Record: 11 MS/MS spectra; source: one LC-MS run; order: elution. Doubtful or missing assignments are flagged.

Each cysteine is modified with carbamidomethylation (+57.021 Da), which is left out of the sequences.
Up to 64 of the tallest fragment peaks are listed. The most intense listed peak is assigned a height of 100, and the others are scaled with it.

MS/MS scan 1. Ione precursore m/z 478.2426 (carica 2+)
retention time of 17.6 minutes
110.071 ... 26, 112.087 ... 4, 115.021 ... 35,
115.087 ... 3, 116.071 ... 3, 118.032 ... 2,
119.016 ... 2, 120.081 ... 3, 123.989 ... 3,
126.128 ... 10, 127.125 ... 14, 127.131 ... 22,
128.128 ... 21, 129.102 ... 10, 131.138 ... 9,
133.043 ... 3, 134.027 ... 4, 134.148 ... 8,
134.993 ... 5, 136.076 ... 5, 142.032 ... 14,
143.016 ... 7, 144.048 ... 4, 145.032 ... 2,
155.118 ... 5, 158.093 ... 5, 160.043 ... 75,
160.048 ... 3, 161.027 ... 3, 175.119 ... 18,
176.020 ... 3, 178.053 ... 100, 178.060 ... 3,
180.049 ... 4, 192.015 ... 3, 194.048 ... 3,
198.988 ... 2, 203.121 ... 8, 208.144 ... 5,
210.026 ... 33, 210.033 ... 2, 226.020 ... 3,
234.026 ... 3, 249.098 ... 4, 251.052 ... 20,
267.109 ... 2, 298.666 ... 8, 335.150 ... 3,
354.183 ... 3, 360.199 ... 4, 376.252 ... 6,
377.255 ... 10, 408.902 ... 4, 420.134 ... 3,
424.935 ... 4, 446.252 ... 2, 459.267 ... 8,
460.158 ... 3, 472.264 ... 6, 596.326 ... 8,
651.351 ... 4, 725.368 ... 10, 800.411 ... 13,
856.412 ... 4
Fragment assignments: y1 +R = 175.119, y3 +QG = 360.199, y4 +V = 459.267, y5 +H = 596.326, y5²⁺ = 298.666, y6 +E = 725.368, y7 +M = 856.412, y1-NH3 = 158.093, y6-H2O²⁺ = 354.183, a2 = 203.121, imm(H) = 110.071, imm(R-NH3) = 112.087
Candidates, best first:
  VMEHVQGR (95%)
Calculated mass: 954.4705 Da
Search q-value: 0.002
Precursor neutral mass: 954.471 Da
Order not fixed by the main ion series: Q6-G7

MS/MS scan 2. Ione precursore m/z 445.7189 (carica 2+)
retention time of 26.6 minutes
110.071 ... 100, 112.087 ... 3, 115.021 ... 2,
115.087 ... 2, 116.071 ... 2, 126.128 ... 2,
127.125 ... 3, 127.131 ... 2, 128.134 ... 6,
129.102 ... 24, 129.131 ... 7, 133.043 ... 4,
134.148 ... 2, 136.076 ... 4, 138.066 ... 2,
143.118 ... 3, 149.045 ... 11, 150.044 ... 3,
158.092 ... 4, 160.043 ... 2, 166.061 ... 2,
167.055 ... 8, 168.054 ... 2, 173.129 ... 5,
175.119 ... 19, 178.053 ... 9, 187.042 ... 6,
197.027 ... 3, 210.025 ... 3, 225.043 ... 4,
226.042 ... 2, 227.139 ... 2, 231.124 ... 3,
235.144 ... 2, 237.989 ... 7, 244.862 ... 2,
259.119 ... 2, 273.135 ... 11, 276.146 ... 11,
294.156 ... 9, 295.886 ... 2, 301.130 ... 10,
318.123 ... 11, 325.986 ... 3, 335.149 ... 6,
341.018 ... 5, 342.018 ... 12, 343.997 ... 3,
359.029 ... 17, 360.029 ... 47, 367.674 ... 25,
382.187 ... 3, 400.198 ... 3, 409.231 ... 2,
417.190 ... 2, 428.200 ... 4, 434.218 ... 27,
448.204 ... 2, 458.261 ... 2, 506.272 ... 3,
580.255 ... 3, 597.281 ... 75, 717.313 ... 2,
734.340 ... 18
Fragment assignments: y1 +R = 175.119, y2 +C = 335.149, y3 +V = 434.218, y4 +Y = 597.281, y5 +H = 734.340, y5²⁺ = 367.674, b3 +GVH = 294.156, y1-NH3 = 158.092, y2-NH3 = 318.123, y3-NH3 = 417.190, y4-NH3 = 580.255, y5-NH3 = 717.313, b3-H2O = 276.146, a2 = 129.102, HY-CO internal = 273.135, HY internal = 301.130, VHY internal = 400.198, imm(H) = 110.071, imm(R-NH3) = 112.087, imm(C(cam)) = 133.043, imm(Y) = 136.076
Candidates, best first:
  GVHYVCR (99%)
Calculated mass: 889.4229 Da
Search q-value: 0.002
Precursor neutral mass: 889.423 Da
Order not fixed by the main ion series: G1-V2

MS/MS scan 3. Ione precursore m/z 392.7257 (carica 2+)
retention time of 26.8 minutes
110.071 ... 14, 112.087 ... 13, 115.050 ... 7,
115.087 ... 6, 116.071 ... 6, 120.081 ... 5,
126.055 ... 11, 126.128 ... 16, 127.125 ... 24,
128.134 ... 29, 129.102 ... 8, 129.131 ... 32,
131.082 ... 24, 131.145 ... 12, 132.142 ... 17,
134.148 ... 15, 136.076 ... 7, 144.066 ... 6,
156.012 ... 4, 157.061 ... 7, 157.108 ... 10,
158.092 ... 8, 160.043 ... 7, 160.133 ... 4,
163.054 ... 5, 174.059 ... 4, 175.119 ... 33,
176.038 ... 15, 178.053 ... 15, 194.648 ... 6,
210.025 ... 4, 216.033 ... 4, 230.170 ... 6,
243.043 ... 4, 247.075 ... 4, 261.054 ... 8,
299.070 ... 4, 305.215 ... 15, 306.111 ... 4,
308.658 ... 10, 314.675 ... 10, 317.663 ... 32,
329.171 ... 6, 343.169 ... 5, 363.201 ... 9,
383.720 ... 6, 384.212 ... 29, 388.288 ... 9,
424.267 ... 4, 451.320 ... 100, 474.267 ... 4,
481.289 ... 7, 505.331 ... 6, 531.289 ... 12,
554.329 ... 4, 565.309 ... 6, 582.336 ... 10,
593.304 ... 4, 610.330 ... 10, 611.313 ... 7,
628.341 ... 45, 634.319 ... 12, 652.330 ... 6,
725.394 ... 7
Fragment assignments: y1 +R = 175.119, y4 +LGE = 474.267, y5 +G = 531.289, y6 +P = 628.341, y6²⁺ = 314.675, b4 = 424.267, b5 +G = 481.289, b6 +E = 610.330, y1-H2O = 157.108, y1-NH3 = 158.092, y3-H2O = 343.169, y6-NH3 = 611.313, b6-NH3 = 593.304, a6 = 582.336, prec-H2O²⁺ = 383.720, prec-NH3²⁺ = 384.212, imm(R-NH3) = 112.087
Candidates, best first:
  RPGLGER (90%)
  RPVAGER (5%)
The fragments do not clearly separate these candidates.
Calculated mass: 783.4351 Da
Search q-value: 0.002
Precursor neutral mass: 783.437 Da
Order not fixed by the main ion series: none

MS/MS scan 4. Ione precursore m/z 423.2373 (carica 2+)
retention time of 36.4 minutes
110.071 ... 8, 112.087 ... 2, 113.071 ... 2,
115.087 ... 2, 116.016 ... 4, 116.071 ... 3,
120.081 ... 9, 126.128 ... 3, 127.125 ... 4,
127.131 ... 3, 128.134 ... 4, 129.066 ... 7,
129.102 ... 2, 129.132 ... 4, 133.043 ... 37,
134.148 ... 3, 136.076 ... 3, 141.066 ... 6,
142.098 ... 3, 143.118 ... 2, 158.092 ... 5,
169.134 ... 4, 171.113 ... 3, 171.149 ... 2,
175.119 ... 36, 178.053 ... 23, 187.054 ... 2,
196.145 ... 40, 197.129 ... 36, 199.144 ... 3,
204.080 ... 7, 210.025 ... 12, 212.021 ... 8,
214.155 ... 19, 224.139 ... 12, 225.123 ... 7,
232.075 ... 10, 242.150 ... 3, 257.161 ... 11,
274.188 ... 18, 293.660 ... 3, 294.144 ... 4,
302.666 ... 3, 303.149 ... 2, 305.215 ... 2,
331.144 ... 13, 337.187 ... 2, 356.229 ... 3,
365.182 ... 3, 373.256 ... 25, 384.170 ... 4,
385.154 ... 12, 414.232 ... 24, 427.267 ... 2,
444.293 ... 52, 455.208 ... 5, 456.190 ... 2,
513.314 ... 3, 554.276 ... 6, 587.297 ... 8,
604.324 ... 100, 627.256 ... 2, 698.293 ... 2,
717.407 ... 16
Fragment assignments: y1 +R = 175.119, y2 +V = 274.188, y3 +V = 373.256, y4 +A = 444.293, y5 +C = 604.324, y5²⁺ = 302.666, y6 +L = 717.407, b2 +QL = 242.150, y1-NH3 = 158.092, y2-NH3 = 257.161, y3-NH3 = 356.229, y4-NH3 = 427.267, y5-NH3 = 587.297, b2-H2O = 224.139, b2-NH3 = 225.123, b3-H2O = 384.170, b3-NH3 = 385.154, b4-H2O = 455.208, b4-NH3 = 456.190, b5-H2O = 554.276, a2 = 214.155, prec-H2O²⁺ = 414.232, AV-CO internal = 143.118, AV internal = 171.113, VV-CO internal = 171.149, VV internal = 199.144, CA-CO internal = 204.080, CA internal = 232.075, CAV internal = 331.144, imm(R-NH3) = 112.087, imm(C(cam)) = 133.043
Candidates, best first:
  QLCAVVR (99%)
Calculated mass: 844.4589 Da
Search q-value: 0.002
Precursor neutral mass: 844.460 Da
Order not fixed by the main ion series: none

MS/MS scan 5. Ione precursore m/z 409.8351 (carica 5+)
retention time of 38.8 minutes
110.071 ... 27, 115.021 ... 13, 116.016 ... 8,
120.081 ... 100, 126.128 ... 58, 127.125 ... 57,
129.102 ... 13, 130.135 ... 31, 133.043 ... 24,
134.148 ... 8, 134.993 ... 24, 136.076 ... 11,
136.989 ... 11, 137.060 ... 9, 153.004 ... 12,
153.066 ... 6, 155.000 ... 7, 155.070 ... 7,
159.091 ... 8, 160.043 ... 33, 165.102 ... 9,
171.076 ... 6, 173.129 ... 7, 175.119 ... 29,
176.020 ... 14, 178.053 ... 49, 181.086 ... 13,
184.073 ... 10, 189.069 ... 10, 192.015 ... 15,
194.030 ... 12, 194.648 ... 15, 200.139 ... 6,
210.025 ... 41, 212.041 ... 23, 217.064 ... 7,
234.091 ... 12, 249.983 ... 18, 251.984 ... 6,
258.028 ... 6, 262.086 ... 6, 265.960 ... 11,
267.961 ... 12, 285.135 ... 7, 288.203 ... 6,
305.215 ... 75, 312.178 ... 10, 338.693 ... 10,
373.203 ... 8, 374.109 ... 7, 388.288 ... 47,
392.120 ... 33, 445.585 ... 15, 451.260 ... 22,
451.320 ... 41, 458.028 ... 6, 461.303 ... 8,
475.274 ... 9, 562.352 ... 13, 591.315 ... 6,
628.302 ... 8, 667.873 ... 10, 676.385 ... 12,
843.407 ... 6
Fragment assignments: -
Candidates, best first: unassigned
Precursor neutral mass: 2044.139 Da

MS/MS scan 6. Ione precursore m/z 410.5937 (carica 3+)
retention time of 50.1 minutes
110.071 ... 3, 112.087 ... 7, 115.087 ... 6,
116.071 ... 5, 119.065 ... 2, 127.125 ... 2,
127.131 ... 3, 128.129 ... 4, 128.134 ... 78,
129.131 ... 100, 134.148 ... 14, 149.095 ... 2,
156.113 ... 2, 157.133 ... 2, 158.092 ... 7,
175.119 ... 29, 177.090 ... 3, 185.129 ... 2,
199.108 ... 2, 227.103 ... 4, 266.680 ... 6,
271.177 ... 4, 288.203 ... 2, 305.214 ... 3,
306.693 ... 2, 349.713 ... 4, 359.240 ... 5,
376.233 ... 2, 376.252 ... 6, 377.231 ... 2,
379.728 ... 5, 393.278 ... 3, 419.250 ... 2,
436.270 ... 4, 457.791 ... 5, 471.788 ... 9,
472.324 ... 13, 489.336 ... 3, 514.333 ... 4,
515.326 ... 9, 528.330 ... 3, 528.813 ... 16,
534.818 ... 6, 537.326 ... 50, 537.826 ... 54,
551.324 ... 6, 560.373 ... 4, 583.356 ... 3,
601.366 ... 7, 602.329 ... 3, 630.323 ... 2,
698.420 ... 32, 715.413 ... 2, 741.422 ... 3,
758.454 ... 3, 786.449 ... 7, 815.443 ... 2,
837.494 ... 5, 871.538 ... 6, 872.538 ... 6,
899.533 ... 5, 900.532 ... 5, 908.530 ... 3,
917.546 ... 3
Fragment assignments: y1 +R = 175.119, y2 +L = 288.203, y3 +A = 359.240, y4 +L = 472.324, y9²⁺ = 515.326, b7 = 758.454, b8 +L = 871.538, y1-NH3 = 158.092, y2-NH3 = 271.177, y8-NH3 = 899.533, imm(R-NH3) = 112.087, b8 isotope = 872.538, y8-NH3 isotope = 900.532
Candidates, best first:
  SLIVLTMLALR (75%)
Precursor neutral mass: 1228.759 Da

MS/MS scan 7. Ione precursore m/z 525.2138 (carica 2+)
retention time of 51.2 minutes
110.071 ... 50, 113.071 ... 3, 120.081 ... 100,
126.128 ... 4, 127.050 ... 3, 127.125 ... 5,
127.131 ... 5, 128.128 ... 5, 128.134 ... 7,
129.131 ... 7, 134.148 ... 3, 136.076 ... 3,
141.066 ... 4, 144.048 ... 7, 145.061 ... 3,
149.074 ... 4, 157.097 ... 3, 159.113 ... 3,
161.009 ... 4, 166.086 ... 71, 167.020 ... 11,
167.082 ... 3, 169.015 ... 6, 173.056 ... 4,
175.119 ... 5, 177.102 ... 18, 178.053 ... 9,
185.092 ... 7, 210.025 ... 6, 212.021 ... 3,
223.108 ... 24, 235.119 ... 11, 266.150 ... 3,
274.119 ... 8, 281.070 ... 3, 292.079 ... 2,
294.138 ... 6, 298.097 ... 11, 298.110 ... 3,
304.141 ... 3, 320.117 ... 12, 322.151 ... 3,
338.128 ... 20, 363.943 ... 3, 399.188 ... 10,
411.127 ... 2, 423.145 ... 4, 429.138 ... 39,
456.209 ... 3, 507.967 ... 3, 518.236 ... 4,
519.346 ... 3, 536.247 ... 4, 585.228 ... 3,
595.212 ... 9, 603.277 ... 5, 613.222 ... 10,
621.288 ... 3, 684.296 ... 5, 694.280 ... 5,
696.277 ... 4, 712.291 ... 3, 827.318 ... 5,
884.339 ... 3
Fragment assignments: y1 +F = 166.086, y2 +G = 223.108, y6 = 621.288, b2 +MC = 292.079, b3 +H = 429.138, b5 +PS = 613.222, b6 +V = 712.291, b7 +D = 827.318, b8 +G = 884.339, y6-H2O = 603.277, b3-H2O = 411.127, b5-H2O = 595.212, b5-H2O²⁺ = 298.110, b6-H2O = 694.280, a5 = 585.228, a6 = 684.296, DG-CO internal = 145.061, PS-CO internal = 157.097, PS-H2O internal = 167.082, DG internal = 173.056, PS internal = 185.092, HP internal = 235.119, CH internal = 298.097, HPS-H2O internal = 304.141, HPS internal = 322.151, PSVD internal = 399.188, PSVDG internal = 456.209, imm(H) = 110.071, imm(F) = 120.081
Candidates, best first:
  MCHPSVDGF (99%)
Calculated mass: 1048.4106 Da
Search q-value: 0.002
Precursor neutral mass: 1048.413 Da
Order not fixed by the main ion series: M1-C2, P4-S5

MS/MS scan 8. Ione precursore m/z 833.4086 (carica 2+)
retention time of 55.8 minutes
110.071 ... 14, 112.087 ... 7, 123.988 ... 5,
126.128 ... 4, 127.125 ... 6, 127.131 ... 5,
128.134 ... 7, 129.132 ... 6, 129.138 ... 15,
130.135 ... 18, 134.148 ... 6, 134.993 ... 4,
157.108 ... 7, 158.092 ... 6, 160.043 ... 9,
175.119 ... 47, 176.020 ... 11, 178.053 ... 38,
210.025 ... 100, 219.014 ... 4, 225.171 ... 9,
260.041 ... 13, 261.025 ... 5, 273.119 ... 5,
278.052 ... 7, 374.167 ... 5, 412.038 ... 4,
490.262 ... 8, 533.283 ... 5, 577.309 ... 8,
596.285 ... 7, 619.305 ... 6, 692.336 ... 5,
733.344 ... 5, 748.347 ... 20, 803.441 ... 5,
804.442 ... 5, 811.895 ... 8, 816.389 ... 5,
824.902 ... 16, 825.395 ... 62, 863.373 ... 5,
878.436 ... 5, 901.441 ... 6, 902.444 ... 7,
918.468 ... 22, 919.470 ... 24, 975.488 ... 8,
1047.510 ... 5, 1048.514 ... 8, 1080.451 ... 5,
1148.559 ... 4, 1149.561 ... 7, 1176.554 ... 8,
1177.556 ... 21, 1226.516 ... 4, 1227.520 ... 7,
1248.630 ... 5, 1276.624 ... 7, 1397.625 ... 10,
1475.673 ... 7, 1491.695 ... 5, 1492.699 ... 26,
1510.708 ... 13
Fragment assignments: y1 +R = 175.119, y4 +VTD = 490.262, y5 +E = 619.305, y6 +E = 748.347, y7 +N[Deamidated] = 863.373, y10 +FSE = 1226.516, b7 = 803.441, b8 +N[Deamidated] = 918.468, b9 +E = 1047.510, b10 +E = 1176.554, b13 +VTD = 1491.695, y1-H2O = 157.108, y1-NH3 = 158.092, y2-NH3 = 273.119, y3-NH3 = 374.167, b8-NH3 = 901.441, a10 = 1148.559, prec-NH3²⁺ = 824.902, imm(R-NH3) = 112.087, b7 isotope = 804.442, b8-NH3 isotope = 902.444, b8 isotope = 919.470
Candidates, best first:
  RIGIFSEN[Deamidated]EEVTDR (90%)
Calculated mass: 1664.8006 Da
Precursor neutral mass: 1664.803 Da
Order not fixed by the main ion series: R1-I4, F5-E7, V11-D13

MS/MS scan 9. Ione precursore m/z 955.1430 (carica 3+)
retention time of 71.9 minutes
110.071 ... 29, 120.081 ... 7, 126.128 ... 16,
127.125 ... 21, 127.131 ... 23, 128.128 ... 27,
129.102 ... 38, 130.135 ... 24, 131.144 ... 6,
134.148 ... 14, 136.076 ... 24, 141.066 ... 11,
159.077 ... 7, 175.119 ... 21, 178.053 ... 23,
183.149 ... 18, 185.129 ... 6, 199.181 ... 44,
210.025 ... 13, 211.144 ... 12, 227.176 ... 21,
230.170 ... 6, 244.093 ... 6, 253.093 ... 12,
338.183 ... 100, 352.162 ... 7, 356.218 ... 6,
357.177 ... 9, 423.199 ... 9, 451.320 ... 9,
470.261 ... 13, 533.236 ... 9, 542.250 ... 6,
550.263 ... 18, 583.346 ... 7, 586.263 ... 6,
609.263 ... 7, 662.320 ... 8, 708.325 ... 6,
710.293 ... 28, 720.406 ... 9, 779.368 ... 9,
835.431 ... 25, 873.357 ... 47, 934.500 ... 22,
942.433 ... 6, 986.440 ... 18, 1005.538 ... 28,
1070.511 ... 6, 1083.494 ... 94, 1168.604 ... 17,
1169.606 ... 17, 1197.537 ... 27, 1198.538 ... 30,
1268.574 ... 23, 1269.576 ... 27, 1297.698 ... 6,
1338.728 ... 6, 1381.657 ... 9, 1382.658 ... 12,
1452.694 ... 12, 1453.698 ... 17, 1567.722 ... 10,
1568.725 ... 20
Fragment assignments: y1 +R = 175.119, y2 +Y = 338.183, y4 +PD = 550.263, y5 +C = 710.293, y6 +Y = 873.357, y7 +L = 986.440, y8 +P = 1083.494, y8²⁺ = 542.250, y9 +N = 1197.537, y10 +A = 1268.574, y11 +L = 1381.657, y12 +A = 1452.694, y13 +N[Deamidated] = 1567.722, b2 +II = 227.176, b3 +E = 356.218, b4 +N = 470.261, b5 +L = 583.346, b6 +H = 720.406, b7 +D = 835.431, b8 +V = 934.500, b9 +A = 1005.538, b10 +Y = 1168.604, y4-NH3 = 533.236, a2 = 199.181, PL-CO internal = 183.149, AL internal = 185.129, PL internal = 211.144, EN internal = 244.093, HD internal = 253.093, HDV internal = 352.162, IEN internal = 357.177, HDVA internal = 423.199, imm(H) = 110.071, imm(Y) = 136.076, b10 isotope = 1169.606, y9 isotope = 1198.538, y10 isotope = 1269.576, y11 isotope = 1382.658, y12 isotope = 1453.698
Candidates, best first:
  IIENLHDVAYKN[Deamidated]ALANPLYCPDYR (90%)
Calculated mass: 2862.4011 Da
Precursor neutral mass: 2862.407 Da
Order not fixed by the main ion series: P21-D22

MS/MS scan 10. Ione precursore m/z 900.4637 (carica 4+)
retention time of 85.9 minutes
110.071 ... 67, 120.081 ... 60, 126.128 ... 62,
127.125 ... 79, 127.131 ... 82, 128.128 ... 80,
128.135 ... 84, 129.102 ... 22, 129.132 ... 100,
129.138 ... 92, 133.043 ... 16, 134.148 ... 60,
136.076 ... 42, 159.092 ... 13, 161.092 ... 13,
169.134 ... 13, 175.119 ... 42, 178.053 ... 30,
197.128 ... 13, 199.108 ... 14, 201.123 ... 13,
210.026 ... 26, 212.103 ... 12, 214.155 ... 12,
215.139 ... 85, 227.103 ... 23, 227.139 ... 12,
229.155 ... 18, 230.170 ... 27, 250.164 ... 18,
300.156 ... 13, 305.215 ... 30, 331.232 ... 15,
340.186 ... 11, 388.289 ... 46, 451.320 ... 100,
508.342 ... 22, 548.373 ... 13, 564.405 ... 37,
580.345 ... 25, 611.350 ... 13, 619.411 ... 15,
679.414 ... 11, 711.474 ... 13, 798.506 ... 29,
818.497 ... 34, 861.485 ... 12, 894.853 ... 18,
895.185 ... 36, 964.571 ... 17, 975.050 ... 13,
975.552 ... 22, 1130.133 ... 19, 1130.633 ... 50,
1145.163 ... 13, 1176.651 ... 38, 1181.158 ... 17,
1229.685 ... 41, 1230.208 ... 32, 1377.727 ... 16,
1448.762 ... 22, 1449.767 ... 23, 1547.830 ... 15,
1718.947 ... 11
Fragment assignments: y1 +R = 175.119, y8 = 964.571, y10 +PD = 1176.651, y12 +SN = 1377.727, y13 +A = 1448.762, y14 +V = 1547.830, imm(H) = 110.071, imm(C(cam)) = 133.043, y13 isotope = 1449.767
Candidates, best first:
  SSKKM[Oxidation]VNSVEGCADDALAGLVASNPDLQLLQGHR as its M+2 isotope (55%)
  SSKKM[Oxidation]VN[Deamidated]SVEGCADDALAGLVASNPDLQLLQGHR as its M+1 isotope (5%)
Deamidation and a 13C precursor both add about 1 Da.
Precursor neutral mass: 3597.826 Da (M+2 peak)

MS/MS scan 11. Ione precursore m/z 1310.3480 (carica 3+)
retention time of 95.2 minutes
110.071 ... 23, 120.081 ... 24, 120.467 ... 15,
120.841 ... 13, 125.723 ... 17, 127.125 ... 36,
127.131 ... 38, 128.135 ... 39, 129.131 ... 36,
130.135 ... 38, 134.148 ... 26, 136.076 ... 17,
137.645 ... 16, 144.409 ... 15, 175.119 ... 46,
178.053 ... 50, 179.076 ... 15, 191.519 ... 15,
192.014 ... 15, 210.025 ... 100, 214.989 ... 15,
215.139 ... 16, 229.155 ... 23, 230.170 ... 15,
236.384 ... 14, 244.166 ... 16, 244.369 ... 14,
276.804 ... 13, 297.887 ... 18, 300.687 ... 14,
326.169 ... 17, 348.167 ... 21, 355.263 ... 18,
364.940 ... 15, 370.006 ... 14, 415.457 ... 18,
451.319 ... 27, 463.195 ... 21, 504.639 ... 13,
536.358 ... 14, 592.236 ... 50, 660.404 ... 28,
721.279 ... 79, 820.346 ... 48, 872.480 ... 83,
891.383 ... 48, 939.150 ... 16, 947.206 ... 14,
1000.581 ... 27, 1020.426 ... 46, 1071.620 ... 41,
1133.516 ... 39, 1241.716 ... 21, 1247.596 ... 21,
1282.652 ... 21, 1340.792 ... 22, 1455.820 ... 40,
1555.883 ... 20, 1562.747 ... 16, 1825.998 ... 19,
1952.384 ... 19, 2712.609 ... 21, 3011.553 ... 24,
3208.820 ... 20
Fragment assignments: y1 +R = 175.119, y6 = 660.404, y8 +PD = 872.480, y9 +K = 1000.581, y10 +A = 1071.620, y12 +AV = 1241.716, y13 +V = 1340.792, y14 +D = 1455.820, y18 = 1825.998, b3 +Q[Ammonia-loss]VH = 348.167, b4 +D = 463.195, b5 +E = 592.236, b6 +E = 721.279, b7 +V = 820.346, b8 +A = 891.383, b9 +E = 1020.426, b10 +L = 1133.516, TL internal = 215.139, PDL internal = 326.169, imm(H) = 110.071
Candidates, best first:
  Q[Ammonia-loss]VHDEEVAELLATLQASSQAAAEVDVAVAKPDLTSALR (35%)
Precursor neutral mass: 3928.022 Da

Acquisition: Species in the dataset: Acyrthosiphon pisum and Mus musculus. Experimental condition: material: tissue membrane protein fraction (pooled TMT mix of six tissues); tmt channels: kidney, heart, brain, liver, brown adipose tissue, white adipose tissue (2 replicates each), tissue mixture; extract: SDC-ACE enriched de-palmitoylated peptides; method: TMTpro labelling, high pH RP fractionation, Orbitrap Exploris 480, HCD; fraction: high pH fraction 03. The proteins were cleaved with trypsin. Fragmentation technique: HCD.